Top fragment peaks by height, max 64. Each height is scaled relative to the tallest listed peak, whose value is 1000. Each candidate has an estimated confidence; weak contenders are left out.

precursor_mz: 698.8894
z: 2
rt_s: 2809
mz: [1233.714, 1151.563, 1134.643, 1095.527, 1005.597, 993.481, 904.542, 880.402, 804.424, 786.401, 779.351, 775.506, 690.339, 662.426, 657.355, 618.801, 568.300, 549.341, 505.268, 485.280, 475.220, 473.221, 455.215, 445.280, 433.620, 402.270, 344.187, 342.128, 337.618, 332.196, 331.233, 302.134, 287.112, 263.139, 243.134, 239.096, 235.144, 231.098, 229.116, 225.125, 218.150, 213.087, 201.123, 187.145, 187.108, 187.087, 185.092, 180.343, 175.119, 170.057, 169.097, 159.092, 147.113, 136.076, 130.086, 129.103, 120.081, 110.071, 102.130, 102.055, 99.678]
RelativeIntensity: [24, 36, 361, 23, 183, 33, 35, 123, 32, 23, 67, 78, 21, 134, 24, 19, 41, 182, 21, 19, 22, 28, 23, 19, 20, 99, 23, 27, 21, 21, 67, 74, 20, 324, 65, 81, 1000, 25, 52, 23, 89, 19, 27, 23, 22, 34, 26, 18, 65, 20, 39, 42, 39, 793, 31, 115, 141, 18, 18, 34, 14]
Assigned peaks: 147.11 = y(1) +K, 218.15 = y(2) +A, 331.23 = y(3) +L, 402.27 = y(4) +A, 549.34 = y(5) +F, 662.43 = y(6) +I, 775.51 = y(7) +L, 904.54 = y(8) +E, 1005.60 = y(9) +T, 1134.64 = y(10) +E, 1233.71 = y(11) +V, 263.14 = b(2) +YV, 129.10 = y(1)-H2O, 130.09 = y(1)-NH3, 201.12 = y(2)-NH3, 475.22 = b(4)-H2O, 235.14 = a(2), 213.09 = int. ET-H2O, 225.13 = int. EL-H2O, 229.12 = int. VE, 231.10 = int. ET, 243.13 = int. EL, 332.20 = int. IFA, 445.28 = int. LIFA, 473.22 = int. ETEL, 102.06 = imm(E), 120.08 = imm(F), 136.08 = imm(Y)
Hits: {"YVETELIFALAK": 0.99}
PTMs: none; Calculated mass: 1395.7650 Da; Error: -0.5 ppm; Intensity explained: 78%; Bond coverage: 11 of 11; Measured neutral mass: 1395.764 Da

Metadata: The sample material stems from Homo sapiens. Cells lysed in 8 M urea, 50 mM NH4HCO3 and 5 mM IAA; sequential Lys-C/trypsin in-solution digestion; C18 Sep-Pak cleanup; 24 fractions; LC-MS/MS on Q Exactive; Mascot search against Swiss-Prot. Sample conditions: run type: fraction series; strain: Hep3B; material: cells; health: hepatocellular carcinoma; method: Q Exactive, data-dependent LC-MS/MS; fraction: fraction 12. The technique used to fragment the peptides was HCD.